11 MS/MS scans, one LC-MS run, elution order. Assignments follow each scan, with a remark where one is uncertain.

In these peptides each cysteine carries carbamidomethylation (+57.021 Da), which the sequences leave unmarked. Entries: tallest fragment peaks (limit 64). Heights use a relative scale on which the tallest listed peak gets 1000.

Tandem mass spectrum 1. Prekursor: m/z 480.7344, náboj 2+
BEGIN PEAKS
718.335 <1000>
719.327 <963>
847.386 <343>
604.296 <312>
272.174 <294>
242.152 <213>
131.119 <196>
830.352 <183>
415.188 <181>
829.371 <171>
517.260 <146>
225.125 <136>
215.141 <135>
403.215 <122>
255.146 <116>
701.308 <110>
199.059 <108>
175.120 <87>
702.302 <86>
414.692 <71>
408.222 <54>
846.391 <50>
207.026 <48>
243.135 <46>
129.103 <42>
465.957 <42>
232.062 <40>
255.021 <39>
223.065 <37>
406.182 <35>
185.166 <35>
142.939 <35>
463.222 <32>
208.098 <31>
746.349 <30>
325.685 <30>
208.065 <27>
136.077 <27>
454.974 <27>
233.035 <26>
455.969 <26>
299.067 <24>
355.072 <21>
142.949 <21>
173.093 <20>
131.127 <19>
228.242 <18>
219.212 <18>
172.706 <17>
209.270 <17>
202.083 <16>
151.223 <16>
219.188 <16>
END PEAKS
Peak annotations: 719.33 = y6, 847.39 = y7, 604.30 = y5, 272.17 = y2, 242.15 = b2, 830.35 = y7-17, 415.19 = y7-18^2, 829.37 = y7-18, 517.26 = y4, 225.13 = b2-17, 403.22 = y3, 255.15 = y2-17, 701.31 = y6-18, 175.12 = y1, 702.30 = y6-17, 202.08 = int. SN
Candidates:
1) IQN(+0.98)SNMPR, 98%

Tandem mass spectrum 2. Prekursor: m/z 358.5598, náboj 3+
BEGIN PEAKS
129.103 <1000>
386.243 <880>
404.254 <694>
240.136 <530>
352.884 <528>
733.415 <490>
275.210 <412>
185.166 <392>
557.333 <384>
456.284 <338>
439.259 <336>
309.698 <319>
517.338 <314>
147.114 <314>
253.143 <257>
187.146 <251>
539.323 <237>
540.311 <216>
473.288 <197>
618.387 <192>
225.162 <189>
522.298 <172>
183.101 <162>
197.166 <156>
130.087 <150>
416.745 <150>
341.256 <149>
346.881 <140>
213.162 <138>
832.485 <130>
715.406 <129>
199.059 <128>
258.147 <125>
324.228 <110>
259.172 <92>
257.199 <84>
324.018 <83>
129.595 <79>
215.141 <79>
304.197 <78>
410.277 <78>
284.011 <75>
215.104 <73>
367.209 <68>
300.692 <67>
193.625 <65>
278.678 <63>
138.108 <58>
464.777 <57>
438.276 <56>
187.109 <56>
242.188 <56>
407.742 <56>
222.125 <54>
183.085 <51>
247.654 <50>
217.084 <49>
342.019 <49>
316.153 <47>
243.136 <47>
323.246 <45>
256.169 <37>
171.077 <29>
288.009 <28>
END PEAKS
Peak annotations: 129.10 = y1-18, 386.24 = y3-18, 404.25 = y3, 240.14 = int. EK-18, 352.88 = precursor-17^3, 733.42 = y6, 275.21 = y2, 185.17 = int. LV-28, 557.33 = b5, 456.28 = b4, 439.26 = b4-17, 309.70 = y5^2, 517.34 = y4, 147.11 = y1, 187.15 = int. TI-28, 539.32 = b5-18, 540.31 = b5-17, 473.29 = y8^2, 618.39 = y5, 225.16 = b2-17, 130.09 = y1-17, 416.75 = y7^2, 341.26 = b3, 213.16 = int. LV, 832.49 = y7, 715.41 = y6-18, 258.15 = int. EK, 324.23 = b3-17, 259.17 = y4^2, 257.20 = y2-18, 129.60 = y2-17^2, 215.14 = int. TI, 215.10 = int. VD, 367.21 = y6^2, 300.69 = y5-18^2, 193.63 = y3-18^2, 138.11 = y2^2, 464.78 = y8-17^2, 438.28 = b4-18, 187.11 = int. VD-28, 242.19 = b2, 407.74 = y7-18^2, 217.08 = int. DT, 316.15 = int. VDT, 243.14 = int. IE, 323.25 = b3-18
Candidates:
1) KLVDTIEKK, 99%

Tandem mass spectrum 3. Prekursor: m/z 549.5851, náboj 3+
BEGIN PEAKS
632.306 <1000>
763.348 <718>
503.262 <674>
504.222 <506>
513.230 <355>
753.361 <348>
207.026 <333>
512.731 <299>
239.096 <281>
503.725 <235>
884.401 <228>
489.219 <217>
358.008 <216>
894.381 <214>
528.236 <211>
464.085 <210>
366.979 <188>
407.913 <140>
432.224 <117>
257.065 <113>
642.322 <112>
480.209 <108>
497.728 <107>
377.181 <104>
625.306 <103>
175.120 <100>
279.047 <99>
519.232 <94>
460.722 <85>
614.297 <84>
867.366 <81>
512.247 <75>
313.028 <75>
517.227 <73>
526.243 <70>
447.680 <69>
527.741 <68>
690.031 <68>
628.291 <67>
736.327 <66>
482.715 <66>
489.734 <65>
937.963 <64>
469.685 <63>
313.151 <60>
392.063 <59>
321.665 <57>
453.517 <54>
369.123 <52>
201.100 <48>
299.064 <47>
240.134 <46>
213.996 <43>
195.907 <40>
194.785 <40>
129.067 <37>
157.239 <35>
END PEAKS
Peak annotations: 632.31 = y5, 763.35 = y6, 503.26 = y4, 753.36 = b6, 884.40 = b7, 894.38 = y7, 432.22 = y3, 480.21 = b4-17, 377.18 = b6^2, 625.31 = b5, 175.12 = y1, 614.30 = y5-18, 867.37 = b7-17, 736.33 = b6-17, 313.15 = b5^2, 240.13 = b2
Candidates:
1) (-17.03)-QKEQQQMMEAQER, 99%

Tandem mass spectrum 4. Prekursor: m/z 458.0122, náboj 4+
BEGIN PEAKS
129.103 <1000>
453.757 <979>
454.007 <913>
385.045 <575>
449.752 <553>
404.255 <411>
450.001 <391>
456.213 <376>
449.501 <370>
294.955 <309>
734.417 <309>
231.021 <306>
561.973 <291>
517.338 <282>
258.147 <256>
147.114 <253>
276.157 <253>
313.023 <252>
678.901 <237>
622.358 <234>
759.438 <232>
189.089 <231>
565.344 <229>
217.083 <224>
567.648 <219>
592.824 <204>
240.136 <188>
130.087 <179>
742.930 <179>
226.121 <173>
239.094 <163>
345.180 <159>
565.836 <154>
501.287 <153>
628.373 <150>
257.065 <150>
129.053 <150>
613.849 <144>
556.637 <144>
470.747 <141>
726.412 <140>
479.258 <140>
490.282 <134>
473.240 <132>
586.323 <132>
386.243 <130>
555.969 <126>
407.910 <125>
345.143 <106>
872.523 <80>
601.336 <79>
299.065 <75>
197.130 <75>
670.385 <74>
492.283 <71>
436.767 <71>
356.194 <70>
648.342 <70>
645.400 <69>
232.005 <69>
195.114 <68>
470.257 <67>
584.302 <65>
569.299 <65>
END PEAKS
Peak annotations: 129.10 = y1-18, 453.76 = precursor-17^4, 454.01 = precursor-17^4 iso1, 404.26 = y3, 456.21 = b4-17, 734.42 = y12-17^2, 517.34 = y4, 258.15 = y2-18, 147.11 = y1, 276.16 = y2, 678.90 = y11^2, 622.36 = y10^2, 759.44 = y6, 189.09 = int. SE-28, 565.34 = y9^2, 217.08 = int. SE, 567.65 = y14^3, 592.82 = b10^2, 130.09 = y1-17, 742.93 = y12^2, 345.18 = b3, 501.29 = y8^2, 628.37 = y5-17, 613.85 = y10-17^2, 470.75 = b8-17^2, 479.26 = b8^2, 473.24 = b4, 586.32 = b5, 386.24 = y3-18, 345.14 = int. SEQ, 872.52 = y7, 670.39 = y11-17^2, 492.28 = y8-18^2, 436.77 = y7^2, 356.19 = int. QLN, 648.34 = b11-17^2, 645.40 = y5, 470.26 = b8-18^2, 584.30 = b10-17^2, 569.30 = b5-17
Candidates:
1) KSEQLNKEINQLKEK, 99%

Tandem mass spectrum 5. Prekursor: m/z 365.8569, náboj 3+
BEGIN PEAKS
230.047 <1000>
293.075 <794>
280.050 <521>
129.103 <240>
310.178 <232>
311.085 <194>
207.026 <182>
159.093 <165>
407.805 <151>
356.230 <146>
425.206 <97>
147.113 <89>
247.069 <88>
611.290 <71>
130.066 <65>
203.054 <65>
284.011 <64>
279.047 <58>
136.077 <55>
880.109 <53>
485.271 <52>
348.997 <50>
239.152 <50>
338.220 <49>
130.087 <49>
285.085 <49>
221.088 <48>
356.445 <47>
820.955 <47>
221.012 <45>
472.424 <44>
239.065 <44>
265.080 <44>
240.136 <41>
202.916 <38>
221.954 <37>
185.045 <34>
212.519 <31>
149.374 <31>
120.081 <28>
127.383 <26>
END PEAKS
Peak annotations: 129.10 = y1-18, 310.18 = y2, 159.09 = Imm-W, 356.23 = b3, 425.21 = y3, 147.11 = y1, 611.29 = y4, 136.08 = Imm-Y, 485.27 = b4, 239.15 = b2-18, 338.22 = b3-18, 130.09 = y1-17, 240.14 = b2-17, 120.08 = b2-18^2
Candidates:
1) KQVEWDYK, 99%

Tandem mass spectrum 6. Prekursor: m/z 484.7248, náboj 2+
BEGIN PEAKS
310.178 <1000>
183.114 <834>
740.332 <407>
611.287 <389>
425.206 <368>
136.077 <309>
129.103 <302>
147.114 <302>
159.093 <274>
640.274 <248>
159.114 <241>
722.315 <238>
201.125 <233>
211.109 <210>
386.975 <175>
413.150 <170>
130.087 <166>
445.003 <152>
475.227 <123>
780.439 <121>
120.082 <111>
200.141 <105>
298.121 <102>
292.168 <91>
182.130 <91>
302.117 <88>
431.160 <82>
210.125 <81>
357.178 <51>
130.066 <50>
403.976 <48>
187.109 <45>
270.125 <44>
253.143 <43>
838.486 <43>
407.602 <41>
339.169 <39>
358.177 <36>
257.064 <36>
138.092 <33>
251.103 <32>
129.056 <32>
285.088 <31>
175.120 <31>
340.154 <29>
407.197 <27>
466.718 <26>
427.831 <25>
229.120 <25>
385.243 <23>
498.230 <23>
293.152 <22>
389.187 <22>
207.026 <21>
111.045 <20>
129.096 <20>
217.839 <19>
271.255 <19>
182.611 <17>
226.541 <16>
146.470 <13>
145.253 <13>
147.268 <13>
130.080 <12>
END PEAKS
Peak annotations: 310.18 = y2, 740.33 = y5, 611.29 = y4, 425.21 = y3, 136.08 = Imm-Y, 129.10 = y1-18, 147.11 = y1, 159.09 = Imm-W, 722.32 = y5-18, 201.13 = a2, 211.11 = b2-18, 413.15 = int. EWD-18, 130.09 = y1-17, 292.17 = y2-18, 302.12 = int. WD, 431.16 = int. EWD, 340.15 = b3-18, 407.20 = y3-18, 229.12 = b2, 293.15 = y2-17
Candidates:
1) Q(+0.98)VEWDYK, 95%
2) QVEWDYK at M+1, 5%

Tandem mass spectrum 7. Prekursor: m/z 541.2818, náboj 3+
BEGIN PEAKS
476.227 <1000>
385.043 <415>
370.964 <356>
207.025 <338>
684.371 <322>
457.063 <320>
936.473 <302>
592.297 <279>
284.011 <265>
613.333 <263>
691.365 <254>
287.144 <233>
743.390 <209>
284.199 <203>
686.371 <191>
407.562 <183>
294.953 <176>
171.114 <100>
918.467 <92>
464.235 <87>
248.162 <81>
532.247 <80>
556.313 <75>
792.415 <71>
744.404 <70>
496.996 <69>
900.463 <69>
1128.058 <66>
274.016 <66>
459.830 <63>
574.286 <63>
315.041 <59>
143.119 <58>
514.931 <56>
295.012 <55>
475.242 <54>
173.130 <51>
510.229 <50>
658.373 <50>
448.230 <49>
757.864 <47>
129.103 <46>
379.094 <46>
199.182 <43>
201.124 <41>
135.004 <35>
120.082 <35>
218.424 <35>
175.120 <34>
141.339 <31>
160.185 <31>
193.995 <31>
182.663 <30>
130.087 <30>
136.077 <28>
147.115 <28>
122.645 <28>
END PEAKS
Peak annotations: 476.23 = b4, 936.47 = y9, 592.30 = y5, 691.37 = y6, 287.14 = b5^2, 743.39 = b7, 686.37 = b6, 918.47 = y9-18, 464.24 = y4, 248.16 = y2, 792.42 = y7, 574.29 = y5-18, 658.37 = a6, 448.23 = a4, 129.10 = y1-18, 120.08 = Imm-F, 130.09 = y1-17, 147.12 = y1
Candidates:
1) RN(+0.98)GFPLGSTVQSETK, 99%

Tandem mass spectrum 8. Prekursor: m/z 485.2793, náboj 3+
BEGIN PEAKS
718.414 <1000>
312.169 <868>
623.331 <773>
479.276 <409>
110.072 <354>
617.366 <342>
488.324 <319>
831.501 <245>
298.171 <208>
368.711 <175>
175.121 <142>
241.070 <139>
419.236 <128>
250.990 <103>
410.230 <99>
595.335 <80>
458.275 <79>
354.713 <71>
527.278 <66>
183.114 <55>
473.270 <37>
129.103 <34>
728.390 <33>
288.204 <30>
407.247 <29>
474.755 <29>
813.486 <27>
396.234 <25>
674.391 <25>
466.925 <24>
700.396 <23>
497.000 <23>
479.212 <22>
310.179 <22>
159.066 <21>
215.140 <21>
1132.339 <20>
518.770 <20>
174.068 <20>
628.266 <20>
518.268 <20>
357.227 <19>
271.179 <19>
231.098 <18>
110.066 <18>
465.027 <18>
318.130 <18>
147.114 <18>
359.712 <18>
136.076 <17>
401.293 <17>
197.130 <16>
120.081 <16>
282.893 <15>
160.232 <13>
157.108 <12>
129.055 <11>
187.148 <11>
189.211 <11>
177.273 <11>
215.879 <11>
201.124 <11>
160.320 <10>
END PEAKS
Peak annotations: 718.41 = y6, 312.17 = b5^2, 623.33 = b5, 479.28 = precursor-18^3, 110.07 = Imm-H, 617.37 = y5, 488.32 = y4, 831.50 = y7, 368.71 = b6^2, 175.12 = y1, 419.24 = b7^2, 410.23 = b7-18^2, 595.34 = a5, 527.28 = b9^2, 183.11 = int. LS-18, 288.20 = y2, 407.25 = y7-18^2, 474.76 = b8-18^2, 813.49 = y7-18, 215.14 = int. LT, 518.77 = b9-18^2 iso1, 518.27 = b9-18^2, 357.23 = b3, 271.18 = y2-17, 231.10 = int. TE, 318.13 = int. TES, 359.71 = y6^2, 401.29 = y3, 197.13 = int. LT-18, 157.11 = y1-18, 187.15 = int. LT-28, 201.12 = int. LS
Candidates:
1) RLSEHLTESILR, 99%

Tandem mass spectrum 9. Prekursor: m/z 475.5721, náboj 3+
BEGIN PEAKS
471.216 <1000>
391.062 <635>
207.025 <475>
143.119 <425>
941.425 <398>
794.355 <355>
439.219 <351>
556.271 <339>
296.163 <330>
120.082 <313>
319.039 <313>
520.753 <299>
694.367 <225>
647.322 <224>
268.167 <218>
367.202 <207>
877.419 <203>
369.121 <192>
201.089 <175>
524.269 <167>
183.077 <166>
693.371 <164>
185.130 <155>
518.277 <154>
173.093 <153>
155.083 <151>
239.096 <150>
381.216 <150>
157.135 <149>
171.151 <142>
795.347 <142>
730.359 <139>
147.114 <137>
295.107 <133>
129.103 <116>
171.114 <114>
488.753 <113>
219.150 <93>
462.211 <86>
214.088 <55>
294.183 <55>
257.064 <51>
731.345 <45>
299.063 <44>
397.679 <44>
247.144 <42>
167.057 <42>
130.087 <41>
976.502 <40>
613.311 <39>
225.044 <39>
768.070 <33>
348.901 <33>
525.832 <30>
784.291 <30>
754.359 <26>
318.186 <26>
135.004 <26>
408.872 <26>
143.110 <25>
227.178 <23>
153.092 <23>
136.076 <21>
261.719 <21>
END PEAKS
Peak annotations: 471.22 = y7^2, 143.12 = int. AV-28, 941.43 = y7, 794.36 = y6, 439.22 = y7-64^2, 556.27 = y9^2, 296.16 = b3-18, 120.08 = Imm-F, 520.75 = y8^2, 647.32 = y5, 367.20 = b4-18, 201.09 = b2, 524.27 = y9-64^2, 183.08 = b2-18, 185.13 = int. AI, 518.28 = y4, 173.09 = a2, 381.22 = y3, 157.14 = int. AI-28, 730.36 = y6-64, 147.11 = y1, 129.10 = y1-18, 171.11 = int. AV, 488.75 = y8-64^2, 219.15 = int. VF-28, 462.21 = y7-18^2, 294.18 = y2, 397.68 = y6^2, 247.14 = int. VF, 130.09 = y1-17, 318.19 = int. AVF
Candidates:
1) EAIAVFM(+15.99)EHSFK, 99%

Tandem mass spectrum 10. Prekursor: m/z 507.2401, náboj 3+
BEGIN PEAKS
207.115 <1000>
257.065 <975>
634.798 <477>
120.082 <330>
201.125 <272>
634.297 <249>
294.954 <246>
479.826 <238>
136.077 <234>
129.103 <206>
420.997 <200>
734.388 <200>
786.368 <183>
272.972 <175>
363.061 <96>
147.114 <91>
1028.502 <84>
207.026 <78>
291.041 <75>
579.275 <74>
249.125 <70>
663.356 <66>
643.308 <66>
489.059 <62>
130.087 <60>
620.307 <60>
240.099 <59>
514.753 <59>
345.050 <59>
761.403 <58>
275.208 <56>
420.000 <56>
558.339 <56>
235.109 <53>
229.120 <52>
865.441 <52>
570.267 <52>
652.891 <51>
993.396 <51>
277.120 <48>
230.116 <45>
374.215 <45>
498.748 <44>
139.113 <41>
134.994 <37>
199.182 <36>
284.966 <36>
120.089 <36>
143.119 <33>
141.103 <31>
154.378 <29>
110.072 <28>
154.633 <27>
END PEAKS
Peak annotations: 207.12 = a2, 634.80 = y10-17^2, 120.08 = Imm-F, 634.30 = y10-18^2, 136.08 = Imm-Y, 129.10 = y1-18, 734.39 = y6, 147.11 = y1, 1028.50 = y8, 579.28 = y9^2, 663.36 = y5, 643.31 = y10^2, 130.09 = y1-17, 514.75 = y8^2, 275.21 = y2, 235.11 = b2, 865.44 = y7, 570.27 = y9-18^2
Candidates:
1) SFQEYMAQMEKK, 99%

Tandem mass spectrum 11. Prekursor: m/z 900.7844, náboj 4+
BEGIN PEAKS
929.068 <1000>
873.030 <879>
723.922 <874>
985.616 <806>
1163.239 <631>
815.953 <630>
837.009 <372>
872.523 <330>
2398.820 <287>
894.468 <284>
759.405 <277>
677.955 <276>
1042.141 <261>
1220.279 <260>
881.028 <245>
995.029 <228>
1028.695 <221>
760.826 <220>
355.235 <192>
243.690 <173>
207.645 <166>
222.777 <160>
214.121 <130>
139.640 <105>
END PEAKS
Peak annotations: 929.07 = y17^2, 723.92 = y13^2, 985.62 = y18^2, 837.01 = y15^2, 872.52 = y16^2, 894.47 = y7, 1042.14 = y19^2, 355.24 = int. LGAL, 214.12 = int. GGV
Candidates:
1) FSVVDM(+15.99)AALGGVLGALLLLALLGLAVLVHKHYGPR, 60%
2) other, 40%

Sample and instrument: In terms of species, the sample is from Homo sapiens. The proteins had been digested by trypsin. Fragmentation method: HCD.